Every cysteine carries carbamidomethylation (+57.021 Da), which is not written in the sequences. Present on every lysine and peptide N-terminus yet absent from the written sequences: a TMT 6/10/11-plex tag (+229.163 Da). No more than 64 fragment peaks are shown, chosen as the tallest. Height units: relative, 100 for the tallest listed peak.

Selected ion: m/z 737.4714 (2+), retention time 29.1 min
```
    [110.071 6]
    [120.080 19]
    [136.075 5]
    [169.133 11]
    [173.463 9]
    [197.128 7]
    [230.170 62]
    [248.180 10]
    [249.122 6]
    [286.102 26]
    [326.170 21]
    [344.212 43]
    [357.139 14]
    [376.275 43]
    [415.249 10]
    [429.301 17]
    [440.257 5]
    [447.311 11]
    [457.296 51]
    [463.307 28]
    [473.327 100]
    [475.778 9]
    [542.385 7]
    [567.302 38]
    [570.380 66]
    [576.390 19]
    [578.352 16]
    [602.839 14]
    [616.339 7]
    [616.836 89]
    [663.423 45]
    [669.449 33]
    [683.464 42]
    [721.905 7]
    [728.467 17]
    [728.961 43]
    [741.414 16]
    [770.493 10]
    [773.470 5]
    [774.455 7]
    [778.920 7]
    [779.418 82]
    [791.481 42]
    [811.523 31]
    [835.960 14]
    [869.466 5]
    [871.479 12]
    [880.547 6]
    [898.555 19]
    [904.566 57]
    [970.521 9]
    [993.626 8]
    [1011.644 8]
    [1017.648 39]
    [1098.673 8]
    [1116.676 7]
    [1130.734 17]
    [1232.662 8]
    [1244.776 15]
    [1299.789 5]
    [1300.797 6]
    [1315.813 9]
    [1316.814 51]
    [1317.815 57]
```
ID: NLLLQSLSK
Assignment confidence: almost certain
Chemical formula: C61[13C]8H122N14[15N]2O18 | Calculated monoisotopic mass: 1472.9332 Da | Error: -3.4 ppm | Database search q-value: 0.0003 | Organism: Chaetomium thermophilum | Observed mass: 1472.928 Da | Stretches of unproven order: none
Peak annotations: 376.28 -> y(1); 463.31 -> y(2); 576.39 -> y(3); 663.42 -> y(4); 791.48 -> y(5); 904.57 -> y(6); 1017.65 -> y(7); 1130.73 -> y(8); 344.21 -> b(1); 457.30 -> b(2); 570.38 -> b(3); 683.46 -> b(4); 811.52 -> b(5); 898.56 -> b(6); 1011.64 -> b(7); 1098.67 -> b(8); 773.47 -> y(5)-H2O; 774.46 -> y(5)-NH3; 880.55 -> b(6)-H2O; 993.63 -> b(7)-H2O; 429.30 -> a(2); 542.39 -> a(3); 728.47 -> p-H2O++; 728.96 -> p-NH3++; 230.17 -> cleaved tag

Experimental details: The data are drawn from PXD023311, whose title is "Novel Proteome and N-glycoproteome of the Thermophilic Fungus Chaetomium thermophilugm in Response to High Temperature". Taxon: Thermochaetoides thermophila. Sample conditions: strain: CGMCC 3.17990; material: mycelium; medium: CCM medium; time: 3 days growth; temperature: 30, 50 and 55 °C mixed in one TMT set; fraction: 18. Digestion of the proteins employed trypsin. Setup: Q Exactive Plus, HCD.